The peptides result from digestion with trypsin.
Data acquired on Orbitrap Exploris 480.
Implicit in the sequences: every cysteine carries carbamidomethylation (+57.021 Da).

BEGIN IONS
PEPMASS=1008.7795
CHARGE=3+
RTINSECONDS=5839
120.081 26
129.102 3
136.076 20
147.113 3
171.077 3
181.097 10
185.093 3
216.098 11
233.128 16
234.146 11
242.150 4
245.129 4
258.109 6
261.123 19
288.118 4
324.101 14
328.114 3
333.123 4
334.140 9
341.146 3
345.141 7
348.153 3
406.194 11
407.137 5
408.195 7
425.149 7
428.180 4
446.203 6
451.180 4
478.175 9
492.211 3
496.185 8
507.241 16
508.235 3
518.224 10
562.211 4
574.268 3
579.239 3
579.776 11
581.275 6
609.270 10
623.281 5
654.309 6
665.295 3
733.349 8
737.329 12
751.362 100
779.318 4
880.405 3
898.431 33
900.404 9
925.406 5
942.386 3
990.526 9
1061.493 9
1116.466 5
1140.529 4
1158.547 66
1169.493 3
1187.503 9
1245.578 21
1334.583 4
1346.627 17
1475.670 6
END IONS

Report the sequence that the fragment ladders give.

Precursor (3+) at m/z 1008.7795: neutral mass 3023.317 Da.

y-ion series, C-terminus onward, starting at 19.018 (water plus a proton):
y1 147.113: +128.095 = K
y2 234.146: +87.033 = S
y4 406.194: +172.048 = possibly D + G
y5 507.241: +101.047 = T
y6 654.309: +147.068 = F
y7 751.362: +97.053 = P
y8 898.431: +147.069 = F
y9 1061.493: +163.062 = Y
y10 1158.547: +97.054 = P
y11 1245.578: +87.031 = S
y12 1346.627: +101.049 = T
y13 1475.670: +129.043 = E
Step from the last y ion to MH+: 1548.65 = a gap (residues unknown)

Starting from a proton (1.007), the b series reads from the N-terminus:
b2 324.101: +323.094 = possibly C(+57.02) + Y
b3 425.149: +101.048 = T
b4 496.185: +71.036 = A
b5 609.270: +113.085 = L/I
b6 737.329: +128.059 = Q
b? 1116.466: +379.137 = a gap (residues unknown)
b? 1187.503: +71.037 = A
b? 1334.583: +147.080 = F

Between the cleavages of b 1334.583 and y 1475.670, by the precursor mass: 215.08 = possibly N + T, or Q + S

Partial sequence: <323.094>TALQ<379.137>AF<215.08>ETSPYFPFT<172.048>SK. Each L may be isoleucine.

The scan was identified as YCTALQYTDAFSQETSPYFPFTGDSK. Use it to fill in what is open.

323.094 Da is YC(cam), whose residues add up to 323.094.
379.137 Da is YTD, whose residues add up to 379.138.
215.08 Da is SQ, whose residues add up to 215.091.
172.048 Da is GD, whose residues add up to 172.048.
Its calculated mass is 3023.317 Da, and the precursor gives 3023.317.

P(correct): 99%
Labelled peaks: imm F at 120.08; y1-H2O at 129.10; imm Y at 136.08; y1 at 147.11; internal SP at 185.09; internal SQ at 216.10; internal PY-CO at 233.13; y2 at 234.15; internal LQ at 242.15; internal FP at 245.13; internal QE at 258.11; internal PY at 261.12; internal TDA at 288.12; b2 at 324.10; internal CTA at 333.12; internal DAF at 334.14; internal SQE at 345.14; internal SPY at 348.15; y4 at 406.19; b3-H2O at 407.14; b3 at 425.15; internal CTAL at 446.20; internal YTDA at 451.18; b4-H2O at 478.18; internal FSQE at 492.21; b4 at 496.19; y5 at 507.24; internal PFTGD at 518.22; y10^2 at 579.78; a5 at 581.28; b5 at 609.27; y6 at 654.31; y7-H2O at 733.35; b6 at 737.33; y7 at 751.36; y8 at 898.43; y9 at 1061.49; b9 at 1116.47; y10-H2O at 1140.53; y10 at 1158.55; b10-H2O at 1169.49; b10 at 1187.50; y11 at 1245.58; b11 at 1334.58; y12 at 1346.63; y13 at 1475.67